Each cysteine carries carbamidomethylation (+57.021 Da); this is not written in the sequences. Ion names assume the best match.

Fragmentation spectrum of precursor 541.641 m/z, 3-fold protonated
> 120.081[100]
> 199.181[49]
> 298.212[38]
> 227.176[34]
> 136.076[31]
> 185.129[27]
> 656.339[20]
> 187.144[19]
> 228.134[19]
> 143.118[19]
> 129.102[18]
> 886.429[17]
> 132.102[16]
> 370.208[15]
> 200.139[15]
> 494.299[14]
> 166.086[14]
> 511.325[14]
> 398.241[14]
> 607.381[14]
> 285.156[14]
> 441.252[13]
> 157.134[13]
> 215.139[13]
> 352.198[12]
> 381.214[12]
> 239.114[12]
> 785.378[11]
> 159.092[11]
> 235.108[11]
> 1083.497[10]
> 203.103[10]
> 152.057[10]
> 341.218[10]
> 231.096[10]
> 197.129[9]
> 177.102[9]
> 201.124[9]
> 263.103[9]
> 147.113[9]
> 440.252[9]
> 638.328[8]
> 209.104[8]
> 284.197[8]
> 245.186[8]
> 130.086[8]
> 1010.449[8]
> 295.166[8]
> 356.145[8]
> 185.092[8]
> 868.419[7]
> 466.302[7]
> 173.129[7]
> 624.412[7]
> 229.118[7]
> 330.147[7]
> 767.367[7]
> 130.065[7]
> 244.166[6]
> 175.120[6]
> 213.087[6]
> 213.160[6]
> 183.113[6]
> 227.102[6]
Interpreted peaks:
132.102 → y1 +L
370.208 → y3 +HT
441.252 → y4 +A
285.156 → y5 2+ +Q
656.339 → y6 +S
785.378 → y7 +E
886.429 → y8 +T
227.176 → b2 +LL
341.218 → b3 +N
511.325 → b5 +LG
624.412 → b6 +L
215.139 → y2-H2O
352.198 → y3-H2O
638.328 → y6-H2O
767.367 → y7-H2O
868.419 → y8-H2O
494.299 → b5-NH3
607.381 → b6-NH3
199.181 → a2
284.197 → internal LGL
398.241 → internal LNLG
ID: LLNLGLITESQAHTL
Confidence in the match: 98%
Share of listed intensity explained: 35% | Cleavages seen: 11 of 14 | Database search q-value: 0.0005 | Protein match: Secretogranin-3 (Scg3, P47867) | Protein's organism: Mus musculus | Measured neutral mass: 1621.901 Da

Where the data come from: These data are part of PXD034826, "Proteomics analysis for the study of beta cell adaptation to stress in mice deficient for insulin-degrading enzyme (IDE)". Organism(s): Mus musculus. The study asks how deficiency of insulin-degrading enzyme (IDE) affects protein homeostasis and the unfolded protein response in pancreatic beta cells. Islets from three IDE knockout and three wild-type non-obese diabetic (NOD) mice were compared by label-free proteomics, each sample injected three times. Experimental condition: strain: NOD; material: pancreatic islets. Digested with trypsin. Which instrument? timsTOF. Peaks come from MaxQuant's processed lists, in which most multiply charged fragments are given as 1+.